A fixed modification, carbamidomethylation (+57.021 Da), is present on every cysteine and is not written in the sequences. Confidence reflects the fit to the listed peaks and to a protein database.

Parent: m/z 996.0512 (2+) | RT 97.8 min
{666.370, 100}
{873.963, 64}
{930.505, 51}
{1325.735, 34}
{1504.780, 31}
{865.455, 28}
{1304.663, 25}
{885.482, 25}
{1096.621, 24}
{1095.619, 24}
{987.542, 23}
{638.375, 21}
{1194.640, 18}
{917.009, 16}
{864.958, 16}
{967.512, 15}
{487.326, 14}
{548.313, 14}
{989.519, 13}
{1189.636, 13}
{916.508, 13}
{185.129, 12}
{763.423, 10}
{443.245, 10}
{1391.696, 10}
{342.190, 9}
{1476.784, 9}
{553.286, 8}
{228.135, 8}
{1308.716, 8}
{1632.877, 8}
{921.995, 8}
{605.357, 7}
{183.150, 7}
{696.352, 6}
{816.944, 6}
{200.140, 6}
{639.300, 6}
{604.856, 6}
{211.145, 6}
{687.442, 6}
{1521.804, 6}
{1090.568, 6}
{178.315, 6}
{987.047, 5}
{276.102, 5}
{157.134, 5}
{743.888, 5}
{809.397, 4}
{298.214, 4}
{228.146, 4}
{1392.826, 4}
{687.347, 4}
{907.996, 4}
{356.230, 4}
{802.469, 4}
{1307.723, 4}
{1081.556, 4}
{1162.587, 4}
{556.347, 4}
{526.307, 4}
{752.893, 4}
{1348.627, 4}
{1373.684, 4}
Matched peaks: 487.326 -> y4; 687.442 -> y6 +SL; 802.469 -> y7 +D; 1325.735 -> y12; 228.146 -> b2 +AR; 342.190 -> b3 +N; 553.286 -> b5 +PN; 666.370 -> b6 +L; 763.423 -> b7 +P; 989.519 -> b9 +PE; 1090.568 -> b10 +T; 1189.636 -> b11 +V; 1304.663 -> b12 +D; 1391.696 -> b13 +S; 696.352 -> b13++; 1504.780 -> b14 +L; 752.893 -> b14++; 1632.877 -> b15 +K; 816.944 -> b15++; 873.963 -> b16++ +N; 930.505 -> b17++ +I; 1307.723 -> y12-H2O; 1308.716 -> y12-NH3; 1373.684 -> b13-H2O; 687.347 -> b13-H2O++; 743.888 -> b14-H2O++; 864.958 -> b16-H2O++; 865.455 -> b16-NH3++; 921.995 -> b17-NH3++; 638.375 -> a6; 1476.784 -> a14; 987.047 -> precursor-H2O++; 987.542 -> precursor-NH3++; 183.150 -> int. LP-CO; 200.140 -> int. NL-CO; 211.145 -> int. LP; 228.135 -> int. NL; 356.230 -> int. LKN; 639.300 -> int. PPETVD
What it could be: {"ARNPNLPPETVDSLKNIL": "99%"}
Theoretical neutral mass: 1990.0847 Da | Precursor mass error: +1.6 ppm | Explained intensity: 71% | Bonds covered: 14 of 17 | Source protein: Apolipoprotein D (APOD, P05090) | Location: 150-167 | Species: Homo sapiens | Residues the ladder does not order: A1-R2, P4-N5, P8-E9

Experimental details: The sample was taken from Homo sapiens. Recorded for this sample: method: Orbitrap Fusion Lumos, chymotrypsin digest, EThcD. Enzyme: chymotrypsin. Fragmentation method: HCD.